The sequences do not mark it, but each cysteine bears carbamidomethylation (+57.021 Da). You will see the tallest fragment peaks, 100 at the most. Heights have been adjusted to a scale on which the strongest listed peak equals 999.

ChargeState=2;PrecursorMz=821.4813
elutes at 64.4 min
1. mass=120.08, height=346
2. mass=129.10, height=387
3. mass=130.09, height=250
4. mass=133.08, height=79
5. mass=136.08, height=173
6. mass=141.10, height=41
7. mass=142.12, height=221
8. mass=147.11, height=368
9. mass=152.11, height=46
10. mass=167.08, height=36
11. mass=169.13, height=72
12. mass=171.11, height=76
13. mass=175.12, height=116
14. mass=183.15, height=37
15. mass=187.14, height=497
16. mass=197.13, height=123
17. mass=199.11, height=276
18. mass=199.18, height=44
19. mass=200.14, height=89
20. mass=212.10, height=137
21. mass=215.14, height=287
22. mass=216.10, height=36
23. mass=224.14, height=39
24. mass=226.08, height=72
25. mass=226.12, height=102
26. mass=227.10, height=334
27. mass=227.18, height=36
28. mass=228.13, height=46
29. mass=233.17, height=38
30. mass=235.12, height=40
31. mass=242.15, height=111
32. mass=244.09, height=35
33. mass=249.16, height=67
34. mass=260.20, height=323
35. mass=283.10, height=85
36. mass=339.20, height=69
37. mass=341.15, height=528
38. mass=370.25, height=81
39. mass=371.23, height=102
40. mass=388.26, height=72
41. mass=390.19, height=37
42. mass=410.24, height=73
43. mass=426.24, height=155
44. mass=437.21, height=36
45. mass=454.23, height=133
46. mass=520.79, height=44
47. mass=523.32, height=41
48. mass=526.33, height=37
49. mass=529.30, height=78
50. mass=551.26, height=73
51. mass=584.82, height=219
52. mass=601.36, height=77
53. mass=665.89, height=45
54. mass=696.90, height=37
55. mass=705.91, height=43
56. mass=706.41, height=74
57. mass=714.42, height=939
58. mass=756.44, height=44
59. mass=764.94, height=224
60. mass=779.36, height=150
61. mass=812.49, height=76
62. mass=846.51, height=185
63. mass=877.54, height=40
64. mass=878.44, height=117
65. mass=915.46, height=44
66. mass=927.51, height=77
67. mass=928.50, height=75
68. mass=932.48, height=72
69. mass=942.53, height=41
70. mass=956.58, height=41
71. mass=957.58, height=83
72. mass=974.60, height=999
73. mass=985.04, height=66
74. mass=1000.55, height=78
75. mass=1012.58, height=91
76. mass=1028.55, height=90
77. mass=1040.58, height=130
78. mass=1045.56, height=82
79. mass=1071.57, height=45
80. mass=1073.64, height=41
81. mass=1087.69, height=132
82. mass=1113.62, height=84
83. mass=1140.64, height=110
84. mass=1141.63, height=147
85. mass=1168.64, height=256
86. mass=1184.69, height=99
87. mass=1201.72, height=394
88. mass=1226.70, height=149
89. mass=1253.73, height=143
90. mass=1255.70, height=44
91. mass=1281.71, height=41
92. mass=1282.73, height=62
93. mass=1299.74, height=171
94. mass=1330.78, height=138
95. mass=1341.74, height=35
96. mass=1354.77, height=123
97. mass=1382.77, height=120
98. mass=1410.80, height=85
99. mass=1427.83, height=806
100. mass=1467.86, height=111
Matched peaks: none made
Peptide: no confident match
Observed mass: 1640.948 Da

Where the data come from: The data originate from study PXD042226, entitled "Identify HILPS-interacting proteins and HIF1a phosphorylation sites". Source organism: Homo sapiens. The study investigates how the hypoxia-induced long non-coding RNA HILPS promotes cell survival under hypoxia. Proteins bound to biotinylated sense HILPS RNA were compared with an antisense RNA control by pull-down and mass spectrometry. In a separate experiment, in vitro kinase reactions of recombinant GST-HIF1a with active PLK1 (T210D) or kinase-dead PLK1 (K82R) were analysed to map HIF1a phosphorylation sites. Recorded for this sample: material: in vitro kinase reaction (recombinant GST-HIF1a); treatment: kinase: PLK1 K82R (kinase-dead control). Cleaved with trypsin. Instrument used: Q Exactive. Fragmentation used: HCD.